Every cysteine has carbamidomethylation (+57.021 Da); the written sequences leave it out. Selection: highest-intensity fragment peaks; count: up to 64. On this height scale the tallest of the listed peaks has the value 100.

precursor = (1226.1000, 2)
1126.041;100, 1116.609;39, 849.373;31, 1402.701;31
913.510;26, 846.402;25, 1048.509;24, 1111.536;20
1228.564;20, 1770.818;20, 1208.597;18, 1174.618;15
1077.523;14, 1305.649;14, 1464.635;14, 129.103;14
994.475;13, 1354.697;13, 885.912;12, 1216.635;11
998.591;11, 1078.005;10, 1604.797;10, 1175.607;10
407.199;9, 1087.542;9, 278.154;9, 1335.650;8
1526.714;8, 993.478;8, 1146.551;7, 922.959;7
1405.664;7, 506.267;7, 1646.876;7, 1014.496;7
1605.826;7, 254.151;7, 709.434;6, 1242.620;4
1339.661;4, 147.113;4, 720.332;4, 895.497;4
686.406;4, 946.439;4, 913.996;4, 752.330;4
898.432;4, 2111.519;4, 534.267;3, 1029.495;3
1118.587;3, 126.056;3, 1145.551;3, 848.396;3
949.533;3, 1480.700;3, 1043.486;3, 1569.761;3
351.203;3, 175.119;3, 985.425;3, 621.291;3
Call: AKPPPGGGEQEPPPPPAPQDVEMK as its M+1 isotope
Est. probability: 90%
Elemental formula: C108H168N28O35S; Monoisotopic mass: 2449.1948 Da; Species: Homo sapiens; Measured neutral mass: 2450.185 Da (M+1 peak)
Annotation:
ion	m/z
y1-H2O	129.103
y1	147.113
y2	278.154
y3	407.199
y4	506.267
y5	621.291
y7	846.402
y16-H2O++	885.912
y9	1014.496
b11	1048.509
y21++	1077.523
y10	1111.536
y22++	1126.041
b12	1145.551
b12 isotope	1146.551
y11	1208.597
b13	1242.620
y12	1305.649
b14	1339.661
y13	1402.701
b17	1604.797
y16-H2O	1770.818

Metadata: The specimen is from Homo sapiens. The sample: material: cells; extract: HLA class I bound peptides (immunoprecipitation); fraction: SCX fraction 1. The peptide ions were fragmented by HCD.